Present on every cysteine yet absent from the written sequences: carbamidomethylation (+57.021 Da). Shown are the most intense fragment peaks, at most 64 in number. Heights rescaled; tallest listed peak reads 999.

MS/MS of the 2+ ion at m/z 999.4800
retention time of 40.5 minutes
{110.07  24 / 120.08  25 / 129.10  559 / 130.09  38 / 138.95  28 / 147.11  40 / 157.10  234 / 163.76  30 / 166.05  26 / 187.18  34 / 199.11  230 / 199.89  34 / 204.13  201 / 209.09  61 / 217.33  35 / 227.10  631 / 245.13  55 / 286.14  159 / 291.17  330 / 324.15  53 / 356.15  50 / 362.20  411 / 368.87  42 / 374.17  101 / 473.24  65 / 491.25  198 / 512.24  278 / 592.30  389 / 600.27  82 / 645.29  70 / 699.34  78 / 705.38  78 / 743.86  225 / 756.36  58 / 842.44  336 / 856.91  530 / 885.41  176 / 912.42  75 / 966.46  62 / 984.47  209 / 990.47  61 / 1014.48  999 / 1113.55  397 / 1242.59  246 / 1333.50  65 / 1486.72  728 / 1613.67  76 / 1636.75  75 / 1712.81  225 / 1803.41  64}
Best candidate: GVEPEPFEVGDHLTEASGK 0.99
Modifications: none
Calculated mass: 1996.9378 Da
Intensity explained: 95%
Cleavages seen: 14 of 18
Source protein: Chromodomain-helicase-DNA-binding protein 1-like (CHD1L, Q86WJ1)
Location: 330-348
Order not fixed by the main ion series: G1-V2, P4-E5, P6-F7, G10-D11
Fragment ions:
{110.07  24 H immonium / 120.08  25 F immonium / 129.10  559 a2 / 130.09  38 y1-NH3 / 138.95  28 unknown / 147.11  40 y1 / 157.10  234 b2 / 163.76  30 unknown / 166.05  26 unknown / 187.18  34 unknown / 199.11  230 internal-EP-CO / 199.89  34 unknown / 204.13  201 y2 / 209.09  61 internal-EP-H2O / 217.33  35 unknown / 227.10  631 internal-EP / 245.13  55 internal-PF / 286.14  159 b3 / 291.17  330 y3 / 324.15  53 internal-PEP / 356.15  50 unknown / 362.20  411 y4 / 368.87  42 unknown / 374.17  101 internal-EPF / 473.24  65 y5-H2O / 491.25  198 y5 / 512.24  278 b5 / 592.30  389 y6 / 600.27  82 internal-PEPFE / 645.29  70 internal-PFEVGD / 699.34  78 internal-PEPFEV / 705.38  78 y7 / 743.86  225 y14^2+ / 756.36  58 b7 / 842.44  336 y8 / 856.91  530 y16^2+ / 885.41  176 b8 / 912.42  75 y17-H2O^2+ / 966.46  62 b9-H2O / 984.47  209 b9 / 990.47  61 precursor-H2O^2+ / 1014.48  999 y10 / 1113.55  397 y11 / 1242.59  246 y12 / 1333.50  65 unknown / 1486.72  728 y14 / 1613.67  76 unknown / 1636.75  75 b15 / 1712.81  225 y16 / 1803.41  64 unknown}

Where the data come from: Biological source: Homo sapiens. For these spectra the fragmentation method was HCD.